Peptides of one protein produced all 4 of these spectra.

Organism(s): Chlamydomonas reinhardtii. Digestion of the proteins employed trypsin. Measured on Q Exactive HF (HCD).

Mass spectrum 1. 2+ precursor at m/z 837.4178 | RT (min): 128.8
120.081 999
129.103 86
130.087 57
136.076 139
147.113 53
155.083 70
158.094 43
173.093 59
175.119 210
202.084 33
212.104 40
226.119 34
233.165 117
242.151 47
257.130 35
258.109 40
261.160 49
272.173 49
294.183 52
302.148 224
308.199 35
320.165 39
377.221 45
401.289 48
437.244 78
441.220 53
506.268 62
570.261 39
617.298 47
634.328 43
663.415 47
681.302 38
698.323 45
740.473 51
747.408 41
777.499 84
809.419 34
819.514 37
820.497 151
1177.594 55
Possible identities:
1. ATFIGNSTAIQEM[Oxidation]FK: very strong
What each peak is: 120.08 immonium F, 129.10 y1-H2O, 130.09 y1-NH3, 147.11 y1, 155.08 b2-H2O, 173.09 b2, 202.08 NS internal, 233.17 FI-CO internal, 242.15 IQ internal, 258.11 QE internal, 261.16 FI internal, 294.18 y2, 302.15 b3-H2O, 320.17 b3, 377.22 y3-CH4SO, 441.22 y3, 570.26 y4, 698.32 y5, 747.41 y6-CH4SO, 1177.59 y11-CH4SO

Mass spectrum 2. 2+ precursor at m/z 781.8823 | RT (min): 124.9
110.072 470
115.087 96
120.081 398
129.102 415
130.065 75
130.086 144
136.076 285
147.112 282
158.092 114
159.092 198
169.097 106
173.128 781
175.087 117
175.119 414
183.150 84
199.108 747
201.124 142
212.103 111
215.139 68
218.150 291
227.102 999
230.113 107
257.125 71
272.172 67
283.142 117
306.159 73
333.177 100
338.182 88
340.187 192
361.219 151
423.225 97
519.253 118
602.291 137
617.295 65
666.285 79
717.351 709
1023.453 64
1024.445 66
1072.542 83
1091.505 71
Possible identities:
1. TVPELTQQM[Oxidation]WDAK: very strong
What each peak is: 129.10 y1-H2O, 130.09 y1-NH3, 147.11 y1, 159.09 immonium W, 173.13 a2, 201.12 b2, 218.15 y2, 333.18 y3, 340.19 PEL internal, 519.25 y4, 602.29 y5-CH4SO, 666.29 y5, 1023.45 y8, 1072.54 y9-CH4SO

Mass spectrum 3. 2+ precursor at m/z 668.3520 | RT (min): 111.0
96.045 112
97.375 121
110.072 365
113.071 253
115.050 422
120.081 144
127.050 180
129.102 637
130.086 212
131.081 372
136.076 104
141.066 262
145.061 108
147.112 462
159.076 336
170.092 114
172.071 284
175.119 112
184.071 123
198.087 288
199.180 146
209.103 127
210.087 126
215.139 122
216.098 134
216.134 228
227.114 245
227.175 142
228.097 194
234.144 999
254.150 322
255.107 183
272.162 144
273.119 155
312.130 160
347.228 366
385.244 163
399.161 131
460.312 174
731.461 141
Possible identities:
1. GGGTGSGMGTLLISK: very strong
What each peak is: 115.05 b2, 127.05 GS-H2O internal, 129.10 y1-H2O, 130.09 y1-NH3, 131.08 GT-CO internal, 141.07 GT-H2O internal, 145.06 GS internal, 147.11 y1, 159.08 GT internal, 172.07 b3, 198.09 GGT-H2O internal, 199.18 LL-CO internal, 215.14 TL internal, 216.10 GGT internal, 216.13 y2-H2O, 227.18 LL internal, 234.14 y2, 254.15 GTL-H2O internal, 255.11 b4-H2O, 272.16 GTL internal, 273.12 b4, 312.13 b5-H2O, 347.23 y3, 385.24 GTLL internal, 399.16 b6-H2O, 460.31 y4, 731.46 y7

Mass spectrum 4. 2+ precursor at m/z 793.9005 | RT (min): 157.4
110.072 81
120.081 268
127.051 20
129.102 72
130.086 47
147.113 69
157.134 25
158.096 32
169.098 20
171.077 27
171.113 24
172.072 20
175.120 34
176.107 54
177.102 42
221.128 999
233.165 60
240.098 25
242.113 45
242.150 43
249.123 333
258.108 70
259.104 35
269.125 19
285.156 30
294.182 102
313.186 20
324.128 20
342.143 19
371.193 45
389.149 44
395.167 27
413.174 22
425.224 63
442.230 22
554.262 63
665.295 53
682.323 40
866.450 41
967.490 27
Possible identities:
1. TFIGNSTAIQEMFK: very strong
What each peak is: 120.08 immonium F, 129.10 y1-H2O, 130.09 y1-NH3, 147.11 y1, 171.11 IG internal, 172.07 GN internal, 221.13 a2, 240.10 QE-H2O internal, 242.15 IQ internal, 249.12 b2, 258.11 QE internal, 259.10 GNS internal, 285.16 IGN internal, 294.18 y2, 313.19 AIQ internal, 371.19 IQE internal, 389.15 QEM internal, 425.22 y3, 442.23 AIQE internal, 554.26 y4, 665.30 y5-NH3, 682.32 y5, 866.45 y7, 967.49 y8

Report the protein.
Tubulin beta-1/beta-2 chain (TUBB1, P04690).

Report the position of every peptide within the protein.
GGGTGSGMGTLLISK (140-154), TVPELTQQMWDAK (285-297), ATFIGNSTAIQEMFK (365-379), TFIGNSTAIQEMFK (366-379).

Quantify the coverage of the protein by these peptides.
43 out of 443 residues (10%).